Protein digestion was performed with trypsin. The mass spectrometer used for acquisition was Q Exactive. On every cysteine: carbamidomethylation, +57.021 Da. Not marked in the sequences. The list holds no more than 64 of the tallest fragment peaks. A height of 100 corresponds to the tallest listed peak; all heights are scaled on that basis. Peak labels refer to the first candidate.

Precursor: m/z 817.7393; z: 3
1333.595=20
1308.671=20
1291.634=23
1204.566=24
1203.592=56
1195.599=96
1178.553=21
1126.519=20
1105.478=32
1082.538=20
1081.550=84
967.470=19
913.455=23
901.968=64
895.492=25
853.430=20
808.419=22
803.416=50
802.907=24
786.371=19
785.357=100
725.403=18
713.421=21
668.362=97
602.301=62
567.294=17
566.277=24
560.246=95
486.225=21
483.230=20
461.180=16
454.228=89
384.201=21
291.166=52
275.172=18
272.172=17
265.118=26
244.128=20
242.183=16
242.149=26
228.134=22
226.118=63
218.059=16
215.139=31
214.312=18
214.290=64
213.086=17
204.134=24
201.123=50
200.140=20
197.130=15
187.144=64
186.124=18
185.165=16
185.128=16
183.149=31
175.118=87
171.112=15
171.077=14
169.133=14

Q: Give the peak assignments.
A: 218.06 is b2, 226.12 is PGA internal, 291.17 is y3, 454.23 is y4, 461.18 is b4, 486.23 is b9²⁺, 560.25 is b5, 668.36 is y6, 785.36 is b8, 895.49 is y8, 1081.55 is y10, 1178.55 is y11-NH3, 1195.60 is y11, 1291.63 is y12-NH3, 1308.67 is y12

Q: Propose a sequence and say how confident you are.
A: GCDKVPGAWATINGEQVTLYGSK (0.99)

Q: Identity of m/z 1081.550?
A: m/z 1081.550 is due to y10, that is, the last 10 residues (GEQVTLYGSK), charge 1+.

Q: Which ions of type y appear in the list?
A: y3, y4, y6, y8, y10, y11 and y12.

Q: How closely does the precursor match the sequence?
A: The m/z calculates to 817.7373, so the error is +2.5 ppm.